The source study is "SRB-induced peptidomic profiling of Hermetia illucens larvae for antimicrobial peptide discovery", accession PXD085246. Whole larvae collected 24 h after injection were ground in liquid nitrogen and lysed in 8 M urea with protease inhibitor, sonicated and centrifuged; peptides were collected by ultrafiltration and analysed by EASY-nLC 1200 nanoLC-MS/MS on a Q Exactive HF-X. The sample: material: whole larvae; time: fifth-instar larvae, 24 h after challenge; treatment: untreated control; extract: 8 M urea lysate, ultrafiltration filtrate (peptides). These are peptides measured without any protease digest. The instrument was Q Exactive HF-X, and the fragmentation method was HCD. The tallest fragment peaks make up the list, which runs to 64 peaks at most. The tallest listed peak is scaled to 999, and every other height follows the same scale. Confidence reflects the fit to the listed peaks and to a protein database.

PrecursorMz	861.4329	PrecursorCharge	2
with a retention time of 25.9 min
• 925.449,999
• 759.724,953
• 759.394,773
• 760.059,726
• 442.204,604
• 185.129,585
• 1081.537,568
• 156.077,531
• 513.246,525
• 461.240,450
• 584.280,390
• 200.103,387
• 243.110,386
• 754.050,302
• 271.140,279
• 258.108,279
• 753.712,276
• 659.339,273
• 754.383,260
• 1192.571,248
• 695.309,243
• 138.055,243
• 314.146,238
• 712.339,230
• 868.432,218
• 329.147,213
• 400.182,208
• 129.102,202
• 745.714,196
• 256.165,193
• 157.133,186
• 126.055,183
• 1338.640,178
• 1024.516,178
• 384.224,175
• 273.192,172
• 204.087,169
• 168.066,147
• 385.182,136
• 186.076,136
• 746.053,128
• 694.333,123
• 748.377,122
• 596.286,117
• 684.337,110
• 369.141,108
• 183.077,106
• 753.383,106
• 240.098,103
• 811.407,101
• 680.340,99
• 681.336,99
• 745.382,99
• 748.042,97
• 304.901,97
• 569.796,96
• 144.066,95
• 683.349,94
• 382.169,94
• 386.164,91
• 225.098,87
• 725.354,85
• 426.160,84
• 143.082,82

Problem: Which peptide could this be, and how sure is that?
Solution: IAAQEQGVGGVQAAGAASH, probability 99%

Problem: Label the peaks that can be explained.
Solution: 925.449 (y11), 442.204 (y5), 185.129 (b2), 1081.537 (y13), 156.077 (y1), 513.246 (y6), 584.280 (y7), 200.103 (int AQ), 243.110 (y2), 271.140 (int AAQ), 258.108 (int QE), 1192.571 (y14-17), 695.309 (y8-17), 314.146 (y3), 712.339 (y8), 868.432 (y10), 329.147 (int AQE), 400.182 (int AAQE), 256.165 (b3), 157.133 (a2), 1338.640 (y15), 1024.516 (y12), 384.224 (b4), 385.182 (y4), 694.333 (y8-18), 240.098 (int QE-18), 811.407 (y9), 680.340 (b7-18), 225.098 (y2-18), 143.082 (int AA)

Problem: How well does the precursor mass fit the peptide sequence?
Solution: Error +1.2 ppm vs. calculated m/z 861.4319.